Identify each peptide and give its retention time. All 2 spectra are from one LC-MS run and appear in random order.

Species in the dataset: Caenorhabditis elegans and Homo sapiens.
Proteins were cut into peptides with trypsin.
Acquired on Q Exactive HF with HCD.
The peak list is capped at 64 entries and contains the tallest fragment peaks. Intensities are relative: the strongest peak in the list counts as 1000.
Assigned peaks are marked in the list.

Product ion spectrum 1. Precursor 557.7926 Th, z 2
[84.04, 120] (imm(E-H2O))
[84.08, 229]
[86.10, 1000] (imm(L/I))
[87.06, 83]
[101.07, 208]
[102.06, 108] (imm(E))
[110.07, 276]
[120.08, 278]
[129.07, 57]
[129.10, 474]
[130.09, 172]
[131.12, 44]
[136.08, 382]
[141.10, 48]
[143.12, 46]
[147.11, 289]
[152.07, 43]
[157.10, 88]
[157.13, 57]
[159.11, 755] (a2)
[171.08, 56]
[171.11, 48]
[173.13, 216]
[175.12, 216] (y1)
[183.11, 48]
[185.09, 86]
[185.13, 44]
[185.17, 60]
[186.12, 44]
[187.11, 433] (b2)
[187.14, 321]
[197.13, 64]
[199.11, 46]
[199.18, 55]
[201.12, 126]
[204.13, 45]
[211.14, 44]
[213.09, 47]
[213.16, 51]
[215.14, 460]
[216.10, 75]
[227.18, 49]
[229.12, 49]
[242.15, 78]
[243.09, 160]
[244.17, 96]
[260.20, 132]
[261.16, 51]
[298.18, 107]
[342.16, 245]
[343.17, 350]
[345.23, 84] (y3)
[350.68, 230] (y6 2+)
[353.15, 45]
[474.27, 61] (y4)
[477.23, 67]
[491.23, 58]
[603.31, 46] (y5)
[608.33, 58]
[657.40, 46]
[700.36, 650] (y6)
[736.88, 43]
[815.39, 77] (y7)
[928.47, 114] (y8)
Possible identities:
* SVLDPEEGIR (99%)
Retention time: 77.1 min

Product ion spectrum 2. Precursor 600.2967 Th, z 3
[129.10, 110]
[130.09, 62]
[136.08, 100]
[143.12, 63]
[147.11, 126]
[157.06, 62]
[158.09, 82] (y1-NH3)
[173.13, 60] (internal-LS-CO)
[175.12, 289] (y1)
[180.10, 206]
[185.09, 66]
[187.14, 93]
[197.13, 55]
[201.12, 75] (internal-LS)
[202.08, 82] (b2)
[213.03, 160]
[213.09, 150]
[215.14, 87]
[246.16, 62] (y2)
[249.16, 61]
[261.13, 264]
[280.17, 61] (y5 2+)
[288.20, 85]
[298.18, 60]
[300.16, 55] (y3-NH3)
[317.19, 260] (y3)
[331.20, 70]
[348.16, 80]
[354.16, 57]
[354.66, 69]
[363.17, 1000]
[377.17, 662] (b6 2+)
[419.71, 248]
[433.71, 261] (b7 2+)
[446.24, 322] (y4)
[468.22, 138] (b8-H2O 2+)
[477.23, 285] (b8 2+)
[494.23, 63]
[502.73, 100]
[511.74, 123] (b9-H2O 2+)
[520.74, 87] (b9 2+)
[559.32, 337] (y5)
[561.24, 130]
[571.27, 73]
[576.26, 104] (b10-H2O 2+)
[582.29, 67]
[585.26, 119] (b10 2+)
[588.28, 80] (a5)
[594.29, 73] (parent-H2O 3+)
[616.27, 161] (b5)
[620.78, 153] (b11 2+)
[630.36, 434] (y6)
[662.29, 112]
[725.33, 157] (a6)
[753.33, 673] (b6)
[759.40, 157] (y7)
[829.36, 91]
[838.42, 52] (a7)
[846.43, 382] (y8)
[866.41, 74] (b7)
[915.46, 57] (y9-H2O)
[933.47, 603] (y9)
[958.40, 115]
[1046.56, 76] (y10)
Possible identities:
* SNEREHLSSEALEAAR (99%)
Retention time: 47.5 min